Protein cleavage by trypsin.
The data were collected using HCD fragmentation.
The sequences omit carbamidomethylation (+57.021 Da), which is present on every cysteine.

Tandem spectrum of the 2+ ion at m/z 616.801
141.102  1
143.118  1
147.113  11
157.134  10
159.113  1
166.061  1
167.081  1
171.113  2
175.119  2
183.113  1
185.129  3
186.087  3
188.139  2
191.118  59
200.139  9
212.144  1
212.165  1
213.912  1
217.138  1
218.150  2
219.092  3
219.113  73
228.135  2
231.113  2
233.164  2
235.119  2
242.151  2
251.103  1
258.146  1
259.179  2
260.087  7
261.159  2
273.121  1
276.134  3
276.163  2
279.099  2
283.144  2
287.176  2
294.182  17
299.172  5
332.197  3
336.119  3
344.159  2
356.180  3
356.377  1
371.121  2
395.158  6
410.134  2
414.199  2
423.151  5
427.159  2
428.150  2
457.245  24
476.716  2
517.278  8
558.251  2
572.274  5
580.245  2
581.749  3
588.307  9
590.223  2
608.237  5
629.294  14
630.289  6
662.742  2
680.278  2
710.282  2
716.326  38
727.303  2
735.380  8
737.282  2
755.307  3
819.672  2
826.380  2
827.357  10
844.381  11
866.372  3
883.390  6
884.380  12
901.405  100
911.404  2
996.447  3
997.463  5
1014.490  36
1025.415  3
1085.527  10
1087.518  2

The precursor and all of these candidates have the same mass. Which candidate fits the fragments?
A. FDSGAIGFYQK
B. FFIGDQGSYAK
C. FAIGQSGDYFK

C, FAIGQSGDYFK.

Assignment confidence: 0.99
Assigned peaks: y1 147.113 | y2 294.182 | y3 457.245 | y4 572.274 | y5 629.294 | y6 716.326 | y7 844.381 | y8 901.405 | y9 1014.490 | y10 1085.527 | b2 219.113 | b3 332.197 | b5 517.278 | y7-H2O 826.380 | y7-NH3 827.357 | y8-H2O 883.390 | y8-NH3 884.380 | y9-NH3 997.463 | a2 191.118 | internal IG-CO 143.118 | internal AI-CO 157.134 | internal IG 171.113 | internal AI 185.129 | internal GQ 186.087 | internal AIG 242.151 | internal DY-CO 251.103 | internal SGD 260.087 | internal GQS 273.121 | internal DY 279.099 | internal IGQ 299.172 | internal GDY 336.119 | internal SGDY 423.151